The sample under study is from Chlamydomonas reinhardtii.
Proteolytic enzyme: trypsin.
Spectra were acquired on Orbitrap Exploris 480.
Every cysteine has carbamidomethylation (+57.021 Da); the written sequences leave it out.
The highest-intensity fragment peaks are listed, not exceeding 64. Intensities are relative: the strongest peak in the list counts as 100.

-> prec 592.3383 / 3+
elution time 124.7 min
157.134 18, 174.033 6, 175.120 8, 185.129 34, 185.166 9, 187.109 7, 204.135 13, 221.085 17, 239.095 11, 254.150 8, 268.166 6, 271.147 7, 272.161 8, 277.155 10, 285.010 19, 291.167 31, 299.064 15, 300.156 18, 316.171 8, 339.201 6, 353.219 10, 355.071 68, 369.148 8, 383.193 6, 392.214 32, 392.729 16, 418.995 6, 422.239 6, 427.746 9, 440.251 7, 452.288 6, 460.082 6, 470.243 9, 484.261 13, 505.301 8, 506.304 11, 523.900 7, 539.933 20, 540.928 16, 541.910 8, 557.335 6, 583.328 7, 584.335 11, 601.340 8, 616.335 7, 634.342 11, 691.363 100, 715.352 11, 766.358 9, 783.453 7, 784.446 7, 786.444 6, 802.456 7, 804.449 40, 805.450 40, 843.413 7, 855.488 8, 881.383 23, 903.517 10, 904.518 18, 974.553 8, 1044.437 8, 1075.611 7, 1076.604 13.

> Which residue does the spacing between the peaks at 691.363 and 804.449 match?
A difference of 113.086 is observed; it matches leucine or isoleucine (L/I), residue mass 113.084.

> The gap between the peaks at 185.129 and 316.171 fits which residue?
The residue mass of methionine (M) is 131.040, which matches the gap of 131.042.

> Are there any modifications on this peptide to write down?
Nope.

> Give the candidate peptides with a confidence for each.
#1 IAMVSVVTAVLGEITSGK, almost certain

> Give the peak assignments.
[(691.363, "y7"), (805.450, "y8 13C"), (804.449, "y8"), (185.129, "b2"), (392.214, "y4"), (291.167, "y3"), (157.134, "a2"), (300.156, "internal LGE"), (204.135, "y2"), (484.261, "b5-18"), (634.342, "y6"), (903.517, "y9"), (505.301, "y5"), (974.553, "y10"), (316.171, "b3"), (254.150, "internal VTA-18"), (272.161, "internal VTA"), (601.340, "b6"), (583.328, "b6-18"), (1075.611, "y11"), (783.453, "b8-18"), (616.335, "y6-18"), (187.109, "y2-17"), (786.444, "y8-18")]

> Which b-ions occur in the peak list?
b2, b3 and b6.

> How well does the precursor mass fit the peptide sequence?
m/z calculated: 592.3376. Resulting error: +1.2 ppm.

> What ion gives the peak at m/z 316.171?
The identity of the m/z 316.171 peak is b3: the first 3 residues (IAM), charge 1+.

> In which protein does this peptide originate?
Uncharacterized protein (CHLRE_13g576760v5, A0A2K3D023), residues 73 to 90.